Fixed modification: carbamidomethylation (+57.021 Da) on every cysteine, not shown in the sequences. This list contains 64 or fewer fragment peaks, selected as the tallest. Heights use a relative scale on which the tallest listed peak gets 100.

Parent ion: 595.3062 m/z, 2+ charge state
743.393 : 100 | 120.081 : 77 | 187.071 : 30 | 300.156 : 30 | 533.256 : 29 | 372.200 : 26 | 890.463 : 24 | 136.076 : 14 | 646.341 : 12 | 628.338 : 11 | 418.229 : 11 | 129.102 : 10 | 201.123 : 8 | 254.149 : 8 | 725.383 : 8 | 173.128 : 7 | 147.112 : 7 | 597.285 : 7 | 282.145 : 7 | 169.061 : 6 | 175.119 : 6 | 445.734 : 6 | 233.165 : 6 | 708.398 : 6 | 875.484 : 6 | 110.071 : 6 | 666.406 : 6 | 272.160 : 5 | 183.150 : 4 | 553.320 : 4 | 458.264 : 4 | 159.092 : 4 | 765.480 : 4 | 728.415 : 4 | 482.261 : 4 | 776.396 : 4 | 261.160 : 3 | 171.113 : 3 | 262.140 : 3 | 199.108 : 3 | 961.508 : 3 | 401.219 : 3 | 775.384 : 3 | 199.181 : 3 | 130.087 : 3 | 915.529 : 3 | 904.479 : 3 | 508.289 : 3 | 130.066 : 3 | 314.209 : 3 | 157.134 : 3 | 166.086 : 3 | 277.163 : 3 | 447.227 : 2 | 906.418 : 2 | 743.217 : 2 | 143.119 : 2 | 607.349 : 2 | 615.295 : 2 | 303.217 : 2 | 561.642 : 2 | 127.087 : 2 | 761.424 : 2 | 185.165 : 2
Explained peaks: 147.112 y_1 +K, 262.140 y_2 +D, 418.229 y_4 +GV, 533.256 y_5 +N(deam), 646.341 y_6 +L, 743.393 y_7 +P, 372.200 y_7^2, 890.463 y_8 +F, 445.734 y_8^2, 187.071 b_2 +EG, 300.156 b_3 +L, 447.227 b_4 +F, 129.102 y_1-H2O, 130.087 y_1-NH3, 725.383 y_7-H2O, 169.061 b_2-H2O, 282.145 b_3-H2O, 272.160 a_3, 143.119 int(GL-CO), 171.113 int(GL), 233.165 int(LF-CO), 261.160 int(LF), 482.261 int(PLN(deam)GV), 597.285 int(PLN(deam)GVD), 120.081 Imm-F
Top candidate: EGLFPLN(deam)GVDK, confident
PTMs: deamidation on N7
Precursor mass error: -4.0 ppm
Matched intensity: 72%
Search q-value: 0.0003
Protein: Cystathionine beta-synthase (cbsa, A0A2U9AWE5)
Residues: 35-45
Organism: Scophthalmus maximus
Residues the ladder does not order: E1-G2, G8-V9

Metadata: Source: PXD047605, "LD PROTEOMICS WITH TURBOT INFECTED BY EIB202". Organism: Scophthalmus maximus. The protease used was trypsin. Spectra from Q Exactive HF, fragmentation method HCD.